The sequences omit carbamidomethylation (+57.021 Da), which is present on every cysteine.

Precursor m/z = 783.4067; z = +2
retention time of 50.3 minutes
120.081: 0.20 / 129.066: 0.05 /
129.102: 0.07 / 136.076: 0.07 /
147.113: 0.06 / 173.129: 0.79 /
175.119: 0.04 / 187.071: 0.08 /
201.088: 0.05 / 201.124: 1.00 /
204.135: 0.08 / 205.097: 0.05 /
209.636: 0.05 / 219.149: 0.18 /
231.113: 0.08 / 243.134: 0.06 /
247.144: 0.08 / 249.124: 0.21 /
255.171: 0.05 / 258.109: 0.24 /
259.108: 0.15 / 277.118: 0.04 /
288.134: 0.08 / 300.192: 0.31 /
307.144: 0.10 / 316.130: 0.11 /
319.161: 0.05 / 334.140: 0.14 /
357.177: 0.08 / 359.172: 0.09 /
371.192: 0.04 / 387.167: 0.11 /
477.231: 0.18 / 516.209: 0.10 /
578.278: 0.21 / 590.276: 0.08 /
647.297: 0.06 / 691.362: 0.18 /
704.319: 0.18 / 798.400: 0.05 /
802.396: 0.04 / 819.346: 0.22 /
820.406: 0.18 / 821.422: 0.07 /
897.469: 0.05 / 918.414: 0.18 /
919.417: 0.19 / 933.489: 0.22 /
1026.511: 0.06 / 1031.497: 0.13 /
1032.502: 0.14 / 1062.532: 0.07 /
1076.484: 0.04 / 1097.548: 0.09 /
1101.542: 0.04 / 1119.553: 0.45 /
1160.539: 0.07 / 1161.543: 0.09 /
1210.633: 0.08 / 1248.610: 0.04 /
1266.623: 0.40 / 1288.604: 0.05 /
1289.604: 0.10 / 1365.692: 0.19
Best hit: TVVFGEIELTGTDGK
Match confidence: very strong, 99%
PTMs: none
Theoretical neutral mass: 1564.7985 Da
Precursor error: +0.3 ppm
Intensity explained: 58%
Bonds covered: 12 of 14
Organism: Cupriavidus necator
Precursor neutral mass: 1564.799 Da
Residues the ladder does not order: T1-V2, G11-T12
Fragment matches:
120.081: 0.20 = imm(F) / 129.066: 0.05 = n/a /
129.102: 0.07 = y1-H2O / 136.076: 0.07 = n/a /
147.113: 0.06 = y1 / 173.129: 0.79 = a2 /
175.119: 0.04 = n/a / 187.071: 0.08 = internal-GE /
201.088: 0.05 = n/a / 201.124: 1.00 = b2 /
204.135: 0.08 = y2 / 205.097: 0.05 = internal-FG /
209.636: 0.05 = n/a / 219.149: 0.18 = internal-VF-CO /
231.113: 0.08 = n/a / 243.134: 0.06 = internal-EI /
247.144: 0.08 = internal-VF / 249.124: 0.21 = n/a /
255.171: 0.05 = n/a / 258.109: 0.24 = n/a /
259.108: 0.15 = n/a / 277.118: 0.04 = n/a /
288.134: 0.08 = n/a / 300.192: 0.31 = b3 /
307.144: 0.10 = n/a / 316.130: 0.11 = n/a /
319.161: 0.05 = y3 / 334.140: 0.14 = n/a /
357.177: 0.08 = n/a / 359.172: 0.09 = n/a /
371.192: 0.04 = n/a / 387.167: 0.11 = n/a /
477.231: 0.18 = y5 / 516.209: 0.10 = n/a /
578.278: 0.21 = y6 / 590.276: 0.08 = n/a /
647.297: 0.06 = n/a / 691.362: 0.18 = y7 /
704.319: 0.18 = n/a / 798.400: 0.05 = n/a /
802.396: 0.04 = y8-H2O / 819.346: 0.22 = n/a /
820.406: 0.18 = y8 / 821.422: 0.07 = n/a /
897.469: 0.05 = n/a / 918.414: 0.18 = n/a /
919.417: 0.19 = n/a / 933.489: 0.22 = y9 /
1026.511: 0.06 = n/a / 1031.497: 0.13 = n/a /
1032.502: 0.14 = n/a / 1062.532: 0.07 = y10 /
1076.484: 0.04 = n/a / 1097.548: 0.09 = n/a /
1101.542: 0.04 = y11-H2O / 1119.553: 0.45 = y11 /
1160.539: 0.07 = n/a / 1161.543: 0.09 = n/a /
1210.633: 0.08 = n/a / 1248.610: 0.04 = y12-H2O /
1266.623: 0.40 = y12 / 1288.604: 0.05 = n/a /
1289.604: 0.10 = n/a / 1365.692: 0.19 = y13
Likely also present: EFGAELVDGGPWCK (2+, m/z 782.86): 277.118 (b2), 307.144 (y2), 334.140 (b3), 590.276 (y4), 647.297 (y5), 704.319 (y6), 819.346 (y7), 918.414 (y8), 1031.497 (y9), 1160.539 (y10), 1288.604 (y12)

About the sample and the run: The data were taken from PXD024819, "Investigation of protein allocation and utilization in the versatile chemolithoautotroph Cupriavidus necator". The sample derives from Cupriavidus necator H16. Recorded for this sample: strain: H16 (DSM 428); genome: GCA_000009285.2; material: whole cells; setting: chemostat steady state; medium: minimal medium, ammonium limitation (fructose carbon source); dilution rate: 0.25 per hour. Protease for the digest: trypsin. Acquisition details: instrument Q Exactive HF, fragmentation HCD.